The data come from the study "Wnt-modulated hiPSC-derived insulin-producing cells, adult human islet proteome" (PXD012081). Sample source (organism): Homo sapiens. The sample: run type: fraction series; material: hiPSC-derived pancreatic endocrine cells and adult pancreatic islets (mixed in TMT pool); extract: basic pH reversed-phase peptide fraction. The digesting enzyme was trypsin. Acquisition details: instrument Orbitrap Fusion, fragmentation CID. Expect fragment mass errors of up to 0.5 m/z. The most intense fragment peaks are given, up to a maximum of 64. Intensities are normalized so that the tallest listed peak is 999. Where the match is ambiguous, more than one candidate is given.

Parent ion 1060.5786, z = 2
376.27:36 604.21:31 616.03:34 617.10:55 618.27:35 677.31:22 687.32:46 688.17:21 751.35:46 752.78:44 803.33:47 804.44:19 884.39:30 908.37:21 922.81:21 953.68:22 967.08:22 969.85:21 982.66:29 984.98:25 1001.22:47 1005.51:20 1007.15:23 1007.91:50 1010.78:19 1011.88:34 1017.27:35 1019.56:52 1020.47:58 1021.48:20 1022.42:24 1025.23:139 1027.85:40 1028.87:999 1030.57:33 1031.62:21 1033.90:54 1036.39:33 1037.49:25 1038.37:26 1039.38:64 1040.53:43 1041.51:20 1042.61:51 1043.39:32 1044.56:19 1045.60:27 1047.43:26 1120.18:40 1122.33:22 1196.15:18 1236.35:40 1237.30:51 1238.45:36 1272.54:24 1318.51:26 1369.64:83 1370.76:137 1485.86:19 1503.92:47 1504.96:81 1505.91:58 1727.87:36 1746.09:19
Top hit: (tmt)-LC(cam)TM(ox)PPVGTDLNTVK(tmt) (prob. 0.90)
PTMs: a TMT 6/10/11-plex tag on the N-terminus, carbamidomethylation on C2, oxidation on M4 and a TMT 6/10/11-plex tag on K15
Chemical formula: C86[13C]8H160N20[15N]2O28S2
Calculated monoisotopic mass: 2119.1423 Da
Share of listed intensity explained: 9%
Cleavages seen: 5 of 14
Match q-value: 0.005
Organism: Homo sapiens
Neutral mass: 2119.143 Da
Order not fixed by the main ion series: L1-T3, P5-V7, T9-V14
Ion assignments: 376.27 = y1 | 604.21 = b3 | 751.35 = b4 | 1019.56 = y7 | 1044.56 = b7 | 1369.64 = y11 | 1727.87 = b14-NH3